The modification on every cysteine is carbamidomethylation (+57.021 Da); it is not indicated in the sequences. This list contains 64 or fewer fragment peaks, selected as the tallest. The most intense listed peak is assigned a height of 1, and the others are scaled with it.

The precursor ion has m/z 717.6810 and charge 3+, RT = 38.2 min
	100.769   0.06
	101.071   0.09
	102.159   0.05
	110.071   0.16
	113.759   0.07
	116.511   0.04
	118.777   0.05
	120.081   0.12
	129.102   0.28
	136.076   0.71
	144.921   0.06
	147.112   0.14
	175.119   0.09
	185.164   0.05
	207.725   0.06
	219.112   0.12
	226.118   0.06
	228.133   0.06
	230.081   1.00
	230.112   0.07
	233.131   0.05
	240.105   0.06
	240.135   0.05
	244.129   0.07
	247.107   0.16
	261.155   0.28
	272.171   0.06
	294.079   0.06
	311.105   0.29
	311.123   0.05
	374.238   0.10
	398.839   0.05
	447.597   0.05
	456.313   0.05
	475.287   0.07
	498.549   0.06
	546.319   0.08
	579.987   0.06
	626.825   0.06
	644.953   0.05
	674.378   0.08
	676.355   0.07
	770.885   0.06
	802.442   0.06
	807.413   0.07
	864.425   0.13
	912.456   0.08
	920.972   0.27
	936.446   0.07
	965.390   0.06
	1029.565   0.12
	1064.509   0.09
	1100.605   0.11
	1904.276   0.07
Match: YM(+15.99)IDFNNHANLQQATINK - 0.99
Elemental formula: C93H143N27O30S
Calculated monoisotopic mass: 2150.0215 Da
Precursor mass error: -0.1 ppm
Intensity explained: 55%
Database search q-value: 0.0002
Protein: Conserved protein (Rv0455c, O53740)
Taxon: Mycobacterium tuberculosis
Order not fixed by the main ion series: Y1-M2, D4-N6, N7-H8, N10-L11
Annotated peaks: {"136.076": "imm. Y", "311.105": "b(2)", "261.155": "y(2)", "129.102": "y(1)-H2O", "920.972": "y(16)^2", "110.071": "imm. H", "247.107": "b(2)-CH4SO", "147.112": "y(1)", "864.425": "y(15)^2", "1029.565": "y(9)", "120.081": "imm. F", "1100.605": "y(10)", "374.238": "y(3)", "101.071": "imm. Q", "546.319": "y(5)", "674.378": "y(6)", "912.456": "y(16)-NH3^2", "676.355": "y(12)^2", "475.287": "y(4)", "244.129": "y(2)-NH3", "228.133": "int NL", "802.442": "y(7)"}

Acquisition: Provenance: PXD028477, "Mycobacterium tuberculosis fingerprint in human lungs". The study's record names Homo sapiens and Mycobacterium tuberculosis H37Rv. Conditions of this sample: material: exhaled breath condensate; extract: total protein, trypsin digest. The protease here was trypsin. The measurements were made on Q Exactive HF-X.